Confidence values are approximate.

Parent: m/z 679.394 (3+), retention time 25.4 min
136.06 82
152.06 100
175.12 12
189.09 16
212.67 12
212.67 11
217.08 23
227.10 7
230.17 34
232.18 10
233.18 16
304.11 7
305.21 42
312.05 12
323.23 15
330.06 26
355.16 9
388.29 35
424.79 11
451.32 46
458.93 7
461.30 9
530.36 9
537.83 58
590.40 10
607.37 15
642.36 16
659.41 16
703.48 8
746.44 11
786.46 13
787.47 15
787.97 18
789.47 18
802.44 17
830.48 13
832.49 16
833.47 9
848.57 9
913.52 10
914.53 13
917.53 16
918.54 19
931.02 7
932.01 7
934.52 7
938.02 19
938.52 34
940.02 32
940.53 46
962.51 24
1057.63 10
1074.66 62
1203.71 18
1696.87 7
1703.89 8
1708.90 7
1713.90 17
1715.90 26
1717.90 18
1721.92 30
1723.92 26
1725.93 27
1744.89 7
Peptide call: SESPK[TMTpro]EPEQLRK[TMTpro] [confident]
Modified residues: a TMTpro tag on K5 and a TMTpro tag on K12
Elemental formula: C76[13C]14H152N20[15N]4O28
Explained intensity: 32%
Cleavages seen: 6 of 11
From protein: Heterogeneous nuclear ribonucleoprotein A1 (Hnrnpa1, P49312)
Location: 4-15
Annotated peaks:
- y1, 451.32
- y4, 848.57
- y4++, 424.79
- y6, 1074.66
- y6++, 537.83
- y7, 1203.71
- y10+++, 607.37
- b2, 217.08
- b3, 304.11
- b5, 833.47
- b6, 962.51
- y2-NH3, 590.40
- y3-NH3, 703.48
- y6-NH3, 1057.63
- a2, 189.09
- a6, 934.52
- PEQ internal, 355.16
- PK[TMTpro]E internal, 659.41
- ESPK[TMTpro] internal, 746.44
- tag ion, 305.21

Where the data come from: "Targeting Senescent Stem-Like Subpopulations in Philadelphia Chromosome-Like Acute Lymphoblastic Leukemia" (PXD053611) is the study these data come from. The sample was obtained from Mus musculus. Sample conditions: run type: fraction series; material: leukemia cells from xenograft; health: CRLF2-rearranged Ph-like B-cell acute lymphoblastic leukemia; treatment: ruxolitinib in vivo; extract: TiO2 phosphopeptide enrichment; mixed channels: ruxolitinib 0, 3, 7, 28, 56 days in two xenograft models; fraction: 3. The sample was digested using trypsin. Fragmentation by HCD; spectra measured on Q Exactive HF.